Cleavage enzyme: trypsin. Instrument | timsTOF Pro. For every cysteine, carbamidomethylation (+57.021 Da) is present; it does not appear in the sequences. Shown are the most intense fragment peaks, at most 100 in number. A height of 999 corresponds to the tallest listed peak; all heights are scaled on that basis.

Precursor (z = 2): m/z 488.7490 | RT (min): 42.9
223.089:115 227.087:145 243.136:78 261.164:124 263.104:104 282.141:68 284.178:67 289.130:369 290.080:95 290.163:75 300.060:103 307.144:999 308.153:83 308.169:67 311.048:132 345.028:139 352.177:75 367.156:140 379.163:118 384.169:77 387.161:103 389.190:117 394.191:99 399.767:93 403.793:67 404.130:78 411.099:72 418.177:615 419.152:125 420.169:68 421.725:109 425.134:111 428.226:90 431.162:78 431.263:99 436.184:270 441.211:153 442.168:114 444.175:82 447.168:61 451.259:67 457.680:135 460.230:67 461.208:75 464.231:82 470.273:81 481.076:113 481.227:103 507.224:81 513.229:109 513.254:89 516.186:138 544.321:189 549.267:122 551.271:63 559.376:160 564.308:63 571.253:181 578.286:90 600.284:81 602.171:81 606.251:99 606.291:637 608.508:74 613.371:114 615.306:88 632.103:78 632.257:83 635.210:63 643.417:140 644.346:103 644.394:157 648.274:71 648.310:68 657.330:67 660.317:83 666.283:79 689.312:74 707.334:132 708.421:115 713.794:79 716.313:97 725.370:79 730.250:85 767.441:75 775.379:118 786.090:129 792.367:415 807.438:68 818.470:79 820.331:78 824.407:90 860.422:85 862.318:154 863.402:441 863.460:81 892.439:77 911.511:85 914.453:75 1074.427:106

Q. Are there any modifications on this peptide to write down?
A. None to report.

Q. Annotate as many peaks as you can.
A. y2+ +CK at 307.144, y3+ +E at 436.184, y4+ +I at 549.267, y5+ +G at 606.291, y6+ +W at 792.367, y7+ +A at 863.402, b4+ at 428.226, y2-H2O+ at 289.130, y3-H2O+ at 418.177, y3-NH3+ at 419.152

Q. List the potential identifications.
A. IAWGIECK
Chance of being right: 99%

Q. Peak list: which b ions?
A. b4.

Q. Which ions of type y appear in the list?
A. y2, y3, y4, y5, y6 and y7.

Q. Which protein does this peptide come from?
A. Vitellogenin-2-like (LOC116055329, A0A8D0ADA5, Sander lucioperca), residues 1302 to 1309 (other genes whose proteins hold it: 6).

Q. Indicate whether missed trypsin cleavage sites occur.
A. The peptide contains none.